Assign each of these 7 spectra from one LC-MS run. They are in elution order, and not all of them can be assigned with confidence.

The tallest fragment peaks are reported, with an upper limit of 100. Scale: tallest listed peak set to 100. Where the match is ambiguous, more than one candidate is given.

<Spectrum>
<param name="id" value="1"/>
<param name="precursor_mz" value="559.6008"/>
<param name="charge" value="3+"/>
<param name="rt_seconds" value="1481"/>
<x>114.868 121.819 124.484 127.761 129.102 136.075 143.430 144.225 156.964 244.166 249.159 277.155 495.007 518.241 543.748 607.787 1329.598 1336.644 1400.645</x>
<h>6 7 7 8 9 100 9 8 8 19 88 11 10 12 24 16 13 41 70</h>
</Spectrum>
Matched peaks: 129.102 [y1-H2O] | 136.075 [imm Y] | 244.166 [y2] | 249.159 [a2] | 277.155 [b2] | 518.241 [y5] | 543.748 [y9 2+] | 607.787 [y10 2+] | 1329.598 [y11] | 1336.644 [y12-CH4SO] | 1400.645 [y12]
Possible sequences:
  YIADKH[Carbamidomethyl]NM[Oxidation]LGGC[Carbamidomethyl]PK	35%

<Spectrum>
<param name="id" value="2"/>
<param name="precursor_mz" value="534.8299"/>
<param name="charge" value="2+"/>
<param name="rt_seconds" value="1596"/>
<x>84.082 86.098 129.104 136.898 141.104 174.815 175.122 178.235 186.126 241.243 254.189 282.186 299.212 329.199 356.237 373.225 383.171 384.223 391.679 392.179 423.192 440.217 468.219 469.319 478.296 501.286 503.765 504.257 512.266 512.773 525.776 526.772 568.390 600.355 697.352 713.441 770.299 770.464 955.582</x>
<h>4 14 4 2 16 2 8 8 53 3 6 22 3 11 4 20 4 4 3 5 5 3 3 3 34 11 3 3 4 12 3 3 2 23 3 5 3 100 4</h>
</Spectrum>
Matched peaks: 86.098 [imm L/I] | 175.122 [y1] | 282.186 [b2-NH3] | 299.212 [b2] | 356.237 [b3] | 373.225 [y3] | 469.319 [b4] | 478.296 [y8 2+] | 501.286 [y4] | 568.390 [b5] | 600.355 [y5] | 713.441 [y6] | 770.464 [y7] | 955.582 [y8]
Possible sequences:
  IK[Carbamidomethyl]GLVQPTR	90%

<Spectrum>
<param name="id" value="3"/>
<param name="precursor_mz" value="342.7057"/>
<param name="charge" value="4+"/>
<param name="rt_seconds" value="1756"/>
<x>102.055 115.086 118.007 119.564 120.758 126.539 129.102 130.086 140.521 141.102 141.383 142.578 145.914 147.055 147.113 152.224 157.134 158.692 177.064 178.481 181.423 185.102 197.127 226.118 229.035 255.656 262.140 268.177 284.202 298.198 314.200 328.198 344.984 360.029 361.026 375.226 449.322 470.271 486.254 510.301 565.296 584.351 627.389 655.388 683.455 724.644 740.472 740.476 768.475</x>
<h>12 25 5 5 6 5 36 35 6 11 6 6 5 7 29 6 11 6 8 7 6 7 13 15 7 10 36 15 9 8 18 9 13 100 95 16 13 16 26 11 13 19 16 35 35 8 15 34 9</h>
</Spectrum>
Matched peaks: 129.102 [y1-H2O] | 130.086 [y1-NH3] | 147.113 [y1] | 262.140 [y2] | 268.177 [b2-NH3] | 328.198 [b5 2+] | 375.226 [y3] | 486.254 [y4-NH3] | 584.351 [b4] | 655.388 [b5] | 740.476 [a6] | 768.475 [b6]
Possible sequences:
  KRIE[Carbamidomethyl]AIPQIDK	40%
  [Carbamidomethyl]-KRIEAIPQIDK	20%
  K[Carbamidomethyl]RIEAIPQIDK	10%
The fragments leave the site open.

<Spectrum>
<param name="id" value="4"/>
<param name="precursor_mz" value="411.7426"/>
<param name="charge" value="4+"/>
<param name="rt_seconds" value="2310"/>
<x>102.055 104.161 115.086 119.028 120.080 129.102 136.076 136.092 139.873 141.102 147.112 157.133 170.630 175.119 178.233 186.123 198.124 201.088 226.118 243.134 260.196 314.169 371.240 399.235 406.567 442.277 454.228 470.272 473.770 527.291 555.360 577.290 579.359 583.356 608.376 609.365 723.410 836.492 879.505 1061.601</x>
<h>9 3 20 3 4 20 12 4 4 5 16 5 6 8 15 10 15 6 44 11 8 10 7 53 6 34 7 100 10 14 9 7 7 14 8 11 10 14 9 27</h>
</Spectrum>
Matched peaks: 102.055 [imm E] | 129.102 [y1-H2O] | 136.076 [imm Y] | 147.112 [y1] | 198.124 [internal PQ-CO] | 201.088 [internal EA] | 226.118 [internal PQ] | 243.134 [internal IE] | 260.196 [y2] | 314.169 [internal IEA] | 371.240 [a3] | 399.235 [b3] | 442.277 [a4] | 454.228 [internal PQID] | 470.272 [b4] | 473.770 [y7-H2O 2+] | 555.360 [a5] | 583.356 [b5] | 608.376 [y4] | 723.410 [y5] | 836.492 [y6] | 1061.601 [y8]
Possible sequences:
  RIEAIPQIDK[Carbamidomethyl]YLK	70%

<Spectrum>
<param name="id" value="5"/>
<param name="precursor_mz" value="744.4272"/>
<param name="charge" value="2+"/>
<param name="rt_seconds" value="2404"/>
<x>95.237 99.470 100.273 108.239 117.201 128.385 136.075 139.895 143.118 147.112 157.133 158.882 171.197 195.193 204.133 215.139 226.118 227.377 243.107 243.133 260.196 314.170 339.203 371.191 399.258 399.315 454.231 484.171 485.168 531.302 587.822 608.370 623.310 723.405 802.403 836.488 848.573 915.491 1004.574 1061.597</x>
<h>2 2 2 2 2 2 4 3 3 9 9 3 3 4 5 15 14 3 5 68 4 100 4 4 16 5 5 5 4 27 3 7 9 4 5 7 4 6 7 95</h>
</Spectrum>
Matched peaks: 136.075 [imm Y] | 147.112 [y1] | 215.139 [a2] | 226.118 [internal PQ] | 243.133 [b2] | 260.196 [y2] | 314.170 [b3] | 339.203 [internal IPQ] | 454.231 [internal PQID] | 531.302 [y8 2+] | 608.370 [y4] | 723.405 [y5] | 802.403 [internal PQIDK[Carbamidomethyl]Y] | 836.488 [y6] | 1061.597 [y8]
Possible sequences:
  IEAIPQIDK[Carbamidomethyl]YLK	70%

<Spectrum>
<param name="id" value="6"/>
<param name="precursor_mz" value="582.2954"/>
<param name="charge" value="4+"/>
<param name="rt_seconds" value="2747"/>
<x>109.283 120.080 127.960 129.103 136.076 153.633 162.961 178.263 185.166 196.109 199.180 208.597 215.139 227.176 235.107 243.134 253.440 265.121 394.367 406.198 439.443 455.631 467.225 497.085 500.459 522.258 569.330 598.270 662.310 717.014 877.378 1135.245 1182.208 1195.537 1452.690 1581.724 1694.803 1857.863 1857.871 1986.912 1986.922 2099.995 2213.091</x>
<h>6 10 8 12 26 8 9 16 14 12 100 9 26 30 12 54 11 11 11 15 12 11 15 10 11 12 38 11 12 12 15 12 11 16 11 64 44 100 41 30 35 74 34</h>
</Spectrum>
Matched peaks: 136.076 [imm Y] | 199.180 [a2] | 215.139 [internal LE-CO] | 227.176 [b2] | 243.134 [internal LE] | 406.198 [internal LEY] | 467.225 [y3] | 598.270 [y8 2+] | 1195.537 [y8] | 1452.690 [y10] | 1581.724 [y11] | 1694.803 [y12] | 1857.863 [y13] | 1986.912 [y14] | 2099.995 [y15] | 2213.091 [y16]
Possible sequences:
  LLLEYLEEKYEEH[Carbamidomethyl]LYER	40%
  LLLEYLEEKYE[Carbamidomethyl]EHLYER	15%
  LLLEYLEEKYEE[Carbamidomethyl]HLYER	15%
The fragments leave the site open.

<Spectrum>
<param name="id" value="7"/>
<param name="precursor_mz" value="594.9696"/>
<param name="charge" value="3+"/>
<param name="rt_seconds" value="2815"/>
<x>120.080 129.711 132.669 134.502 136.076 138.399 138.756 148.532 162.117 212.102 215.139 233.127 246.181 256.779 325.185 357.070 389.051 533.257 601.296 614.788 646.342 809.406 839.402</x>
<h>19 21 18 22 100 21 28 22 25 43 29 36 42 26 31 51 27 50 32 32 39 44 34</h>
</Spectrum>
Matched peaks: 120.080 [imm F] | 136.076 [imm Y] | 212.102 [internal PN] | 215.139 [a2] | 246.181 [y2] | 325.185 [internal PNL] | 533.257 [y5] | 601.296 [b5] | 646.342 [y6] | 809.406 [y7]
Possible sequences:
  LEFPNLPYYIDGDVK	90%

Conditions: Sample details: material: glutathione S-transferase protein. The protein sample was treated with trypsin for digestion. Fragmented using HCD.